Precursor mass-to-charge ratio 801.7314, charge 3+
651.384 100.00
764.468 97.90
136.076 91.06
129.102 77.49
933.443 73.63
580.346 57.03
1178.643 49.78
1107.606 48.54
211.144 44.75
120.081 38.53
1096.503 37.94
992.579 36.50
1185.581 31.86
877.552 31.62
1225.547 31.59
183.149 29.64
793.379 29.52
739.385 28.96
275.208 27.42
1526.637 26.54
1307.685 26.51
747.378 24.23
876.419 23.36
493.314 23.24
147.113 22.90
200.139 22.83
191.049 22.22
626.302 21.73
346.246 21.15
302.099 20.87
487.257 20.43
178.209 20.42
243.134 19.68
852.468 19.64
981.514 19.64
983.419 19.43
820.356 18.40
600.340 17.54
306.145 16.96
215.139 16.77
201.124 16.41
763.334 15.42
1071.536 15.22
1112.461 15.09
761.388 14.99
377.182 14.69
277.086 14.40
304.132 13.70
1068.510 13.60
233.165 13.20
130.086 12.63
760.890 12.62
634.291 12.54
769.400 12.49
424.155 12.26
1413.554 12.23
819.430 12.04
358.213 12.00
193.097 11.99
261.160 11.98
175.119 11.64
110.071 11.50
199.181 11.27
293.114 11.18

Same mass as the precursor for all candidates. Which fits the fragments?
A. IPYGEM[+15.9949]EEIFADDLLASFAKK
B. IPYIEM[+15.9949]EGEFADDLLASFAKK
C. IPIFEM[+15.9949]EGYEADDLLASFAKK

C, IPIFEM[+15.9949]EGYEADDLLASFAKK. Matching the b and y ions to the spectrum gives 14 for A, 14 for B and 20 for C.

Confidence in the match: confident, 98%
Labelled peaks: 651.384 y6; 764.468 y7; 136.076 immonium Y; 129.102 y1-H2O; 933.443 b8; 580.346 y5; 1178.643 y11; 1107.606 y10; 211.144 b2; 120.081 immonium F; 1096.503 b9; 992.579 y9; 877.552 y8; 1225.547 b10; 183.149 a2; 275.208 y2; 1526.637 b13; 1307.685 y12; 747.378 b6; 876.419 b7; 493.314 y4; 147.113 y1; 200.139 internal AK; 346.246 y3; 302.099 internal ADD; 487.257 internal PIFE; 600.340 b5; 306.145 internal ASF; 763.334 internal PIFEM[+15.9949]E; 377.182 internal ASFA; 277.086 internal EM[+15.9949]; 1068.510 a9; 233.165 internal IF-CO; 130.086 y1-NH3; 634.291 internal PIFEM[+15.9949]; 424.155 internal FEM[+15.9949]; 358.213 internal PIF; 261.160 internal IF; 293.114 internal YE